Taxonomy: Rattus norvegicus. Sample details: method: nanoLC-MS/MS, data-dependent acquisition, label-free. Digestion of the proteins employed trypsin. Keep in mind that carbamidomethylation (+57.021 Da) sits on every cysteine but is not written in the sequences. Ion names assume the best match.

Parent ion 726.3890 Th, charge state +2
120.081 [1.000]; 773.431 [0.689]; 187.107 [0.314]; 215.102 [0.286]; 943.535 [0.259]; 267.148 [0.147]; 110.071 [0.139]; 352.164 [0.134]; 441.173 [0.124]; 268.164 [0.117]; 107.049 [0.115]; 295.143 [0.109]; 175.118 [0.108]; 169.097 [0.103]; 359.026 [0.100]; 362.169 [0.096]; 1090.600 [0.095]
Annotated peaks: 175.118 y1 +R, 773.431 y7, 943.535 y9 +GI, 1090.600 y10 +F, 215.102 b2 +DV, 362.169 b3 +F, 187.107 a2, 169.097 int. PA, 267.148 int. FF-CO, 268.164 int. GIP, 295.143 int. FF, 352.164 int. FFG, 120.081 imm. F
Top hit: DVFFGIPAVLMSR (0.90)
Molecular formula: C68H106N16O17S
Monoisotopic mass: 1450.7643 Da
Bond coverage: 5 of 12
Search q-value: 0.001
Neutral mass: 1450.763 Da
Residues the ladder does not order: D1-V2, G5-I6, P7-S12